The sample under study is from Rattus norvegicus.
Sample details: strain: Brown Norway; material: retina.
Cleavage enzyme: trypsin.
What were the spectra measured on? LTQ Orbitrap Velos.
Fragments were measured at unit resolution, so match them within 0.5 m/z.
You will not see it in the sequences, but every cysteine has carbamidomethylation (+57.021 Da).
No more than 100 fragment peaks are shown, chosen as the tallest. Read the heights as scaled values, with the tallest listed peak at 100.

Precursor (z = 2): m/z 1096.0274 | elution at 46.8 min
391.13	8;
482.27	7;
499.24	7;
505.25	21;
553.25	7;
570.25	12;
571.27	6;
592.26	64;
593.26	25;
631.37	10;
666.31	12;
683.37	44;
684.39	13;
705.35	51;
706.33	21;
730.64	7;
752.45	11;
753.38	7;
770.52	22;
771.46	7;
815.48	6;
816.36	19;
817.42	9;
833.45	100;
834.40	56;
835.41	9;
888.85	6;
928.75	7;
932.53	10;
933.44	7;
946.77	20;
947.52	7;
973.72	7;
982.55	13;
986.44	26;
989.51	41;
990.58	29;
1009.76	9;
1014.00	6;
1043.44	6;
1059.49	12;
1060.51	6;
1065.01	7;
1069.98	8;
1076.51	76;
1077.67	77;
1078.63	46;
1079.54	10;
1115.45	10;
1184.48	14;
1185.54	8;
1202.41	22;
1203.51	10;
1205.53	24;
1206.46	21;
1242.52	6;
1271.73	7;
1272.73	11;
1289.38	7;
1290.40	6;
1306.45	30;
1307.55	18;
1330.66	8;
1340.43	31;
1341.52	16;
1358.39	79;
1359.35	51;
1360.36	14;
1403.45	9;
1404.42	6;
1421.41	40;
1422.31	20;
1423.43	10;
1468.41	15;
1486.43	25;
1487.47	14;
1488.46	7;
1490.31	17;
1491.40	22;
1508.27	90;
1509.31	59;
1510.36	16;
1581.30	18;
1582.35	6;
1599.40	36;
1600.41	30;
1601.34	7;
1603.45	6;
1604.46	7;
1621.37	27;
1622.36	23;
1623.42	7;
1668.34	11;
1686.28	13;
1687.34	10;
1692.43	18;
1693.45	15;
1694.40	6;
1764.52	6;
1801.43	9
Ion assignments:
mz,ion
391.13,y3
505.25,y4
592.26,y5
705.35,y6
833.45,y7
932.53,y8
989.51,y9
1076.51,y10
1205.53,y11
1306.45,y12
1421.41,y13
499.24,b5
570.25,b6
683.37,b7
770.52,b8
986.44,b10
1115.45,b11
1202.41,b12
1358.39,b14
815.48,y7-H2O
816.36,y7-NH3
1059.49,y10-NH3
482.27,b5-NH3
553.25,b6-NH3
666.31,b7-NH3
752.45,b8-H2O
1184.48,b12-H2O
1242.52,b13-NH3
1330.66,a14
571.27,b6 13C
593.26,y5 13C
684.39,b7 13C
706.33,y6 13C
771.46,b8 13C
817.42,y7-NH3 13C
834.40,y7 13C
933.44,y8 13C
990.58,y9 13C
1060.51,y10-NH3 13C
1185.54,b12-H2O 13C
1203.51,b12 13C
1206.46,y11 13C
1307.55,y12 13C
1359.35,b14 13C
1422.31,y13 13C
Ranked matches:
#1 DLAQAALSDTESGVQLSNSER	99%
Modifications: none
Theoretical neutral mass: 2190.0400 Da
Precursor mass error: +0.1 ppm
Intensity explained: 55%
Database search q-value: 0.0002
From protein: Ciliary rootlet coiled-coil, rootletin (Crocc, A0A8I5ZN13)
Position in protein: 457-477
Protein's organism: Rattus norvegicus
Neutral mass: 2190.040 Da